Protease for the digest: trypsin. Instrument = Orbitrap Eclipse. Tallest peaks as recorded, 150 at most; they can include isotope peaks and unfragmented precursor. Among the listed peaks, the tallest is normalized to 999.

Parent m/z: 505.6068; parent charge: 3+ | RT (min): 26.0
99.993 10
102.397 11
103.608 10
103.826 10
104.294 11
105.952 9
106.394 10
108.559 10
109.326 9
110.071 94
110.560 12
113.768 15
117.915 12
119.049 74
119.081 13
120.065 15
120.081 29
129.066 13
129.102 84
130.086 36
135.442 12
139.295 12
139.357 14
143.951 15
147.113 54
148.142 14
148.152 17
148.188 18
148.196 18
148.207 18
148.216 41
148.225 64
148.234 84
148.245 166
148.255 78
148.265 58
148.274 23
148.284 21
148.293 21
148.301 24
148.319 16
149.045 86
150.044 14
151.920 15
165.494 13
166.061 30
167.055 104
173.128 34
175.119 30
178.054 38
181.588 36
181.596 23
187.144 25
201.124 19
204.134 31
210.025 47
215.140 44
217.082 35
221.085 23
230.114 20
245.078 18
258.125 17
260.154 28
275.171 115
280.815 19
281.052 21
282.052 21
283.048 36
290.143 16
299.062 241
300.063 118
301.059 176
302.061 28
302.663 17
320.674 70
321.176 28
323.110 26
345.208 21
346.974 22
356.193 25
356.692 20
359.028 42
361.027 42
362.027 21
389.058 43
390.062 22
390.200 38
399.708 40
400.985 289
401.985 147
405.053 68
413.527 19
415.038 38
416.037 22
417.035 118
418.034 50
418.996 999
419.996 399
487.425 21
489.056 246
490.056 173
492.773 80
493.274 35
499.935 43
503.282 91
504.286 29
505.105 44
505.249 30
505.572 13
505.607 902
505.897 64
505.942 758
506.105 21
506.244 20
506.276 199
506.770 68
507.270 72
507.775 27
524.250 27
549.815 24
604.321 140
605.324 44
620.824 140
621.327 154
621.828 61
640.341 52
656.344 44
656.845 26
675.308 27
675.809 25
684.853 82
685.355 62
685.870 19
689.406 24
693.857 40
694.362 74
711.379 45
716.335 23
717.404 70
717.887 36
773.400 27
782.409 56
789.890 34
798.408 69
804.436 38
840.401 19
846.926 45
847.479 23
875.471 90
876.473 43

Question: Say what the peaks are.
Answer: y1 +K = 147.113, y2 +G = 204.134, y3 +A = 275.171, y4 +D = 390.200, y5 +I = 503.282, y6 +H = 640.341, y6^2 = 320.674, y7 +A = 711.379, y7^2 = 356.193, y8 +S = 798.408, y8^2 = 399.708, b5 = 604.321, b5^2 = 302.663, b6 +I = 717.404, b7 +S = 804.436, b8 +A = 875.471, b11^2 +HID = 620.824, b12^2 +A = 656.344, b13^2 +G = 684.853, y1-H2O = 129.102, y1-NH3 = 130.086, a6 = 689.406, a8 = 847.479, prec-NH3^3 = 499.935, prec^3 = 505.607, immonium H = 110.071, y6^2 isotope = 321.176, y7^2 isotope = 356.692, y5 isotope = 504.286, prec^3 isotope = 505.942, prec^3 2nd isotope = 506.276, b5 isotope = 605.324, b11^2 isotope = 621.327, b11^2 2nd isotope = 621.828, b12^2 isotope = 656.845, b13^2 isotope = 685.355, b8 isotope = 876.473

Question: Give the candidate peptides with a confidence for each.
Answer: YRNIGISAHIDAGK
Estimated probability: 0.99

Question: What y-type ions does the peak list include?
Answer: y1, y2, y3, y4, y5, y6, y7 and y8.

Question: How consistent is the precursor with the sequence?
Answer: Computed m/z 505.6073, giving -1.0 ppm error.

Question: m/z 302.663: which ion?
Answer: The ion b5^2 gives the peak at m/z 302.663; it corresponds to the first 5 residues (YRNIG), charge 2+.

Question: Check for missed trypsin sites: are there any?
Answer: Total missed: 1 (after R2).